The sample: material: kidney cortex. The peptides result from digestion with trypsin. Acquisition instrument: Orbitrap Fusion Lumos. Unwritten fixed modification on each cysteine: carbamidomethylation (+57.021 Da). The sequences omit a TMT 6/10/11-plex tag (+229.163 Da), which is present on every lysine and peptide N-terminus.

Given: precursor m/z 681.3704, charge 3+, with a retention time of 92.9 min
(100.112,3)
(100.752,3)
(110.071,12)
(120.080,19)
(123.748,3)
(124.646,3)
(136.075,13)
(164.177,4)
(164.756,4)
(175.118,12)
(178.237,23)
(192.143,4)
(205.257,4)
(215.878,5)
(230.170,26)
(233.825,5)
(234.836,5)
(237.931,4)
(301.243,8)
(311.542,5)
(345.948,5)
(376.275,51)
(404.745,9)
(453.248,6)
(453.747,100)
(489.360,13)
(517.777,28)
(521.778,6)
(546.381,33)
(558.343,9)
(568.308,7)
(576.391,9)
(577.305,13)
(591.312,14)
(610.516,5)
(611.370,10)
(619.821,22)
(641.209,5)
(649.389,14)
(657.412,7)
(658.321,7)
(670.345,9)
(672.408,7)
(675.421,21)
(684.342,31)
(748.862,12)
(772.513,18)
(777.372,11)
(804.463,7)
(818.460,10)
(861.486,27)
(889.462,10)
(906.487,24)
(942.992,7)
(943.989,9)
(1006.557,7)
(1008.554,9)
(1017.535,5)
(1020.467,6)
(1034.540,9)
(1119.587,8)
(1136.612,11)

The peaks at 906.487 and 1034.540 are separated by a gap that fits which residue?
The gap comes to 128.053. The residue that fits is glutamine (Q), residue mass 128.059.

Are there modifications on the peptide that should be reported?
No modifications to list.

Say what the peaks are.
376.275 y1 +K, 489.360 y2 +L, 546.381 y3 +G, 675.421 y4 +E, 804.463 y5 +E, 861.486 y6 +G, 1008.554 y7 +F, 1136.612 y8 +Q, 906.487 b5, 453.747 b5^2, 1034.540 b6 +Q, 517.777 b6^2, 591.312 b7^2 +F, 619.821 b8^2 +G, 684.342 b9^2 +E, 748.862 b10^2 +E, 777.372 b11^2 +G, 657.412 y4-H2O, 1119.587 y8-NH3, 611.370 b3-NH3, 889.462 b5-NH3, 120.080 Imm-F, 136.075 Imm-Y, 230.170 whole tag

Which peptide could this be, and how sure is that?
REIYDQFGEEGLK (confidence 99%)

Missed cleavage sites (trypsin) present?
1 missed: after R1.

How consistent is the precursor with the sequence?
Using the theoretical m/z of 681.3701, one obtains an error of +0.4 ppm.

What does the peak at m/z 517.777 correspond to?
m/z 517.777 is b6^2: the first 6 residues (REIYDQ), charge 2+.